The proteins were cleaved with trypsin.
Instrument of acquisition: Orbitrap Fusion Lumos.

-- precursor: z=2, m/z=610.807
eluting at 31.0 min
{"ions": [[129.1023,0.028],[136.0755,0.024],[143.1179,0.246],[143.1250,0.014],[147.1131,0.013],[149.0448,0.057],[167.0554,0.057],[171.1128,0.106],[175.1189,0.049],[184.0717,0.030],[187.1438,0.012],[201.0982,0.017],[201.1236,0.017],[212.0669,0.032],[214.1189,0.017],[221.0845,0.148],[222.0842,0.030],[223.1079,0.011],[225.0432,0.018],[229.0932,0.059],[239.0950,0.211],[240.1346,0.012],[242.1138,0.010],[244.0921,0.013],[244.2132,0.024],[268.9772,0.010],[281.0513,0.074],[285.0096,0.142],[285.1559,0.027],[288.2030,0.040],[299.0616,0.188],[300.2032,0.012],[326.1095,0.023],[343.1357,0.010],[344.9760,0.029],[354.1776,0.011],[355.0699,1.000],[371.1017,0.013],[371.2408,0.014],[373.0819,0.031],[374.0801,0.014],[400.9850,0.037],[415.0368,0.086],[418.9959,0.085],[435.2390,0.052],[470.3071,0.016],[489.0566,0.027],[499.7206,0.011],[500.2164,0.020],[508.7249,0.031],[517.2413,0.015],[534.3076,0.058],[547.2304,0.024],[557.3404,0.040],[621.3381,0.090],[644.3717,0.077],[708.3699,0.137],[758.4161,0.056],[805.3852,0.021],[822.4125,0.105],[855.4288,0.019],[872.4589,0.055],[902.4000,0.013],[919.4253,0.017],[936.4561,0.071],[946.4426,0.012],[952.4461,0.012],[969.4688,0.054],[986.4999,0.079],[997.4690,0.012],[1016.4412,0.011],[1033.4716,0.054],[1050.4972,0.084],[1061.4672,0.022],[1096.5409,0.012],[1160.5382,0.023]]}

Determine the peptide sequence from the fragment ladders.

The 2+ precursor ion, m/z 610.807, has neutral mass 1219.599 Da.

Reading from the C-terminal end, the y series starts at water plus a proton (19.018):
y1 175.1189: +156.1011 = R
y2 288.2030: +113.0841 = L/I
y3 435.2390: +147.0360 = M(+15.99)
y4 534.3076: +99.0686 = V
y5 621.3381: +87.0305 = S
y6 708.3699: +87.0318 = S
y7 822.4125: +114.0426 = N
y8 936.4561: +114.0436 = N
y9 1050.4972: +114.0411 = N
Remaining mass between the last y ion and MH+: 170.11 = possibly A + V, or G + L/I (order not shown)

b series from the N-terminal end, starting value H+ (1.007):
b2 171.1128: +170.1055 = possibly A + V, or G + L/I (order not shown)
b3 285.1559: +114.0431 = N

Partial sequence: [170.1055]NNNSSVM(+15.99)LR. Each L may be isoleucine.

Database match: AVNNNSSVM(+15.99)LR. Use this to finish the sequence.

AV accounts for the 170.1055 gap (calc. 170.106).
Calculated mass 1219.598 Da; observed 1219.599 Da.

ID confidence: 0.99
Peak labels: 143.12 -> a2, 708.37 -> y6, 171.11 -> b2, 822.41 -> y7, 621.34 -> y5, 1050.50 -> y9, 986.50 -> y9-CH4SO, 644.37 -> y6-CH4SO, 936.46 -> y8, 534.31 -> y4, 758.42 -> y7-CH4SO, 872.46 -> y8-CH4SO, 1033.47 -> y9-NH3, 435.24 -> y3, 175.12 -> y1, 557.34 -> y5-CH4SO, 288.20 -> y2, 285.16 -> b3, 805.39 -> y7-NH3, 919.43 -> y8-NH3, 470.31 -> y4-CH4SO, 517.24 -> y9-NH3 2+, 371.24 -> y3-CH4SO, 343.14 -> NNN internal